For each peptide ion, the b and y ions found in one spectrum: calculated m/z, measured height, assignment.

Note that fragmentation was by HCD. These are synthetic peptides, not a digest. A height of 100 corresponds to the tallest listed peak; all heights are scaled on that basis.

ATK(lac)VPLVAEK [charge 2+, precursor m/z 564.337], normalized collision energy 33
147.11:3.94 y1
173.09:5.96 b2
276.16:3.98 y2
328.70:1.98 y6++
347.19:16.20 y3
373.21:18.77 b3
446.26:10.09 y4
472.28:2.70 b4
478.29:1.67 y8++
528.82:2.33 y9++
559.34:3.15 y5
569.33:0.63 b5
656.40:100.00 y6
682.41:0.71 b6
755.47:34.01 y7
781.48:0.73 b7
955.58:13.01 y8
1056.63:0.52 y9

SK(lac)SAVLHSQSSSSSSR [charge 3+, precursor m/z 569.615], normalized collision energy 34
175.12:52.00 y1
288.16:38.11 b2
375.19:12.46 b3
446.22:87.99 b4
523.25:14.00 y5
525.23:46.78 y10++
581.78:27.15 y11++
610.28:8.82 y6
666.83:16.86 y13++
697.31:25.07 y7
710.34:99.90 y14++
825.37:37.35 y8
912.40:100.00 y9
1049.46:59.72 y10
1162.54:11.46 y11

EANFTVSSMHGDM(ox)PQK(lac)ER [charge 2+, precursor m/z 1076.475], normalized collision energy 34
175.12:46.22 y1
201.09:15.20 b2
304.16:23.84 y2
315.13:100.00 b3
462.20:24.77 b4
504.28:25.68 y3
563.25:23.50 b5
729.39:90.23 y5
876.42:23.91 y6
1048.47:46.83 y8
1185.53:39.33 y9

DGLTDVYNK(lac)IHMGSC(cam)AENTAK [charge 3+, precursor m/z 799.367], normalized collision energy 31
147.11:46.34 y1
173.06:35.86 b2
218.15:39.53 y2
286.14:100.00 b3
319.20:32.40 y3
387.19:38.28 b4
433.24:63.96 y4
502.21:29.44 b5
562.28:25.76 y5
596.30:10.19 b10++
601.28:11.16 b6
633.32:10.22 y6
659.80:1.06 y12++
730.35:2.58 b12++
758.86:13.46 b13++
759.86:23.30 y13++
764.35:1.97 b7
793.35:5.66 y7
816.88:8.47 y14++
878.39:12.16 b8
880.38:2.96 y8
898.41:2.96 y15++
917.91:23.91 b16++
937.40:23.44 y9
982.43:4.30 b17++
1068.44:7.99 y10
1089.98:24.21 b19++
1763.77:1.70 b15

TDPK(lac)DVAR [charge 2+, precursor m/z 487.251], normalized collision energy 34
175.12:13.64 y1
217.08:14.40 b2
246.16:2.99 y2
330.69:1.37 y5++
345.22:12.81 y3
379.21:100.00 y6++
436.73:1.39 y7++
460.25:23.97 y4
660.37:26.49 y5
757.42:73.78 y6
799.38:0.30 b7
872.45:1.02 y7

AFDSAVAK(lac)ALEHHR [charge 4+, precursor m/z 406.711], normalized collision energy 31
175.12:42.11 y1
219.11:13.06 b2
225.12:14.00 y3++
231.13:1.38 y5+++
289.64:3.42 y4++
312.18:29.64 y2
321.51:2.62 y7+++
334.14:18.46 b3
346.19:13.50 y5++
378.21:7.94 y9+++
381.70:35.79 y6++
401.89:1.32 y10+++
421.17:4.52 b4
449.24:25.20 y3
467.24:7.89 b9++
481.76:47.02 y7++
492.21:19.34 b5
517.28:100.00 y8++
566.81:17.35 y9++
578.28:26.10 y4
588.30:0.29 b11++
591.28:7.83 b6
602.33:13.93 y10++
645.85:5.68 y11++
662.31:4.51 b7
691.36:28.86 y5
703.36:3.60 y12++
762.40:48.97 y6
962.52:1.51 y7
1033.55:2.81 y8

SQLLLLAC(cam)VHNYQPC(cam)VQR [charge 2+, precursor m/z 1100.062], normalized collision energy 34
175.12:22.29 y1
216.10:74.51 b2
303.18:5.15 y2
329.18:100.00 b3
402.25:4.15 y3
442.27:47.09 b4
555.35:27.17 b5
562.28:3.23 y4
601.28:3.58 y9++
659.33:54.15 y5
668.43:6.61 b6
730.83:2.71 y11++
739.47:7.32 b7
766.35:7.71 y12++
787.39:16.78 y6
822.89:4.47 y13++
879.43:6.02 y14++
899.50:1.94 b8
935.97:3.40 y15++
950.45:24.91 y7
1064.49:40.28 y8
1201.55:59.57 y9
1249.67:6.04 b11
1300.62:21.85 y10
1412.74:4.04 b12
1460.65:47.53 y11
1531.69:56.25 y12
1540.79:5.14 b13
1644.77:37.08 y13
1757.86:12.99 y14
1870.94:3.88 y15

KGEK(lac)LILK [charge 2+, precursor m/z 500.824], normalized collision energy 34
147.11:100.00 y1
258.14:19.63 b4++
260.20:45.22 y2
315.17:7.01 b3
373.28:13.05 y3
486.36:5.69 y4
515.28:16.95 b4
628.37:48.06 b5
686.48:10.83 y5
741.45:69.16 b6
815.52:10.78 y6
854.53:21.20 b7
872.55:68.73 y7

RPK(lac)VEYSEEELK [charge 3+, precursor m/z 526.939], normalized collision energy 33
147.11:14.15 y1
227.64:59.77 b3++
254.16:36.28 b2
260.20:25.37 y2
277.18:2.18 b4++
341.70:3.77 b5++
367.68:2.19 y6++
389.24:6.99 y3
423.23:0.51 b6++
449.21:1.46 y7++
454.28:46.07 b3
466.75:1.66 b7++
518.28:20.90 y4
553.35:62.21 b4
647.32:22.28 y5
682.39:100.00 b5
734.36:66.75 y6
845.45:13.87 b6
897.42:39.82 y7
932.48:2.71 b7
1026.46:10.42 y8
1061.53:1.27 b8
1125.53:1.16 y9
1190.57:0.58 b9
1319.61:1.50 b10